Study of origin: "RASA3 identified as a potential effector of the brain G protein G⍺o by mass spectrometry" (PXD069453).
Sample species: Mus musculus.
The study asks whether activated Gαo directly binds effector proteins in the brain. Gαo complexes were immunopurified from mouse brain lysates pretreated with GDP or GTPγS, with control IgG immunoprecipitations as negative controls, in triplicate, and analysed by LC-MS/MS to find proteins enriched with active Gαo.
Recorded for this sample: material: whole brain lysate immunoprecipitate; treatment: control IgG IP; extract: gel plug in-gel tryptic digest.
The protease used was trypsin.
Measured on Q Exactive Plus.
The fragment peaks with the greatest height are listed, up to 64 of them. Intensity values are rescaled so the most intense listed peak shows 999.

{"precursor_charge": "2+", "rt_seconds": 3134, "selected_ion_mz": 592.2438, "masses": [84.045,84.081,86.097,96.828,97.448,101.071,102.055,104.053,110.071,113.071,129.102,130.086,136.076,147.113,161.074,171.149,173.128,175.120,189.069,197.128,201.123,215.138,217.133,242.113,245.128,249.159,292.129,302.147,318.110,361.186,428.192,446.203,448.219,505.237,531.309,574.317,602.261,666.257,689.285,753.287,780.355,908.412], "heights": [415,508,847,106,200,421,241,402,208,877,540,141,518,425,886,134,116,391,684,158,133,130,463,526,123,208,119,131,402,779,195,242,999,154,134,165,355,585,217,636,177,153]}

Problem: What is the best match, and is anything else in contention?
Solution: GMEISPM[+15.9949]C[+57.0215]DK
Estimated probability: 99%

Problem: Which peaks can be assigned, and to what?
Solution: 161.074 -> a(2); 86.097 -> L/I immonium; 189.069 -> b(2); 753.287 -> y(6); 666.257 -> y(5); 129.102 -> y(1)-H2O; 84.081 -> K-NH3 immonium; 147.113 -> y(1); 84.045 -> E-H2O immonium; 104.053 -> M immonium; 318.110 -> b(3); 602.261 -> y(5)-CH4SO; 102.055 -> E immonium; 130.086 -> y(1)-NH3

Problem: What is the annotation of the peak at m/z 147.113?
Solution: m/z 147.113 is labelled y(1), which refers to the last residue (K), charge 1+.

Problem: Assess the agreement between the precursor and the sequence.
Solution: Theory gives m/z 592.2432; the error is then +1.0 ppm.